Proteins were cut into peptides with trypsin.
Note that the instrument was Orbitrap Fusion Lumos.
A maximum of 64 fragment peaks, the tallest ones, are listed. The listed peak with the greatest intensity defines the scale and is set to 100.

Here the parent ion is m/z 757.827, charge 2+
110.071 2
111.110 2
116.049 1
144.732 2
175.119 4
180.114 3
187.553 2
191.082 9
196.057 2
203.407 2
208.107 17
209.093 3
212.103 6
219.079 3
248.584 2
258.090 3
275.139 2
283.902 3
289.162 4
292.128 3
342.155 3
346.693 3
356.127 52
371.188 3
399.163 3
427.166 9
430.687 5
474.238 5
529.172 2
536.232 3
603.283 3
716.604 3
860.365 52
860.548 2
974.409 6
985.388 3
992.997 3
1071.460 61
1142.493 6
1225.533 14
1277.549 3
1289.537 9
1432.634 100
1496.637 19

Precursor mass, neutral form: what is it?
1513.639 Da; that is (m/z − 1.00728) times 2.

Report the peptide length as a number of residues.
A total of 14 residues.

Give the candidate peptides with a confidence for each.
* QPM(ox)APNPC(cam)EANGGR (confidence 99%)

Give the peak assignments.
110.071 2 n/a
111.110 2 n/a
116.049 1 n/a
144.732 2 n/a
175.119 4 y1
180.114 3 n/a
187.553 2 n/a
191.082 9 internal M(ox)A-CO
196.057 2 n/a
203.407 2 n/a
208.107 17 b2-H2O
209.093 3 b2-NH3
212.103 6 internal PN
219.079 3 internal M(ox)A
248.584 2 n/a
258.090 3 internal PC(cam)
275.139 2 n/a
283.902 3 n/a
289.162 4 y3
292.128 3 n/a
342.155 3 n/a
346.693 3 n/a
356.127 52 b3-NH3
371.188 3 n/a
399.163 3 n/a
427.166 9 b4-NH3
430.687 5 y8++
474.238 5 y5
529.172 2 n/a
536.232 3 y10++
603.283 3 y6
716.604 3 n/a
860.365 52 y8
860.548 2 n/a
974.409 6 y9
985.388 3 n/a
992.997 3 n/a
1071.460 61 y10
1142.493 6 y11
1225.533 14 y12-CH4SO
1277.549 3 n/a
1289.537 9 y12
1432.634 100 n/a
1496.637 19 n/a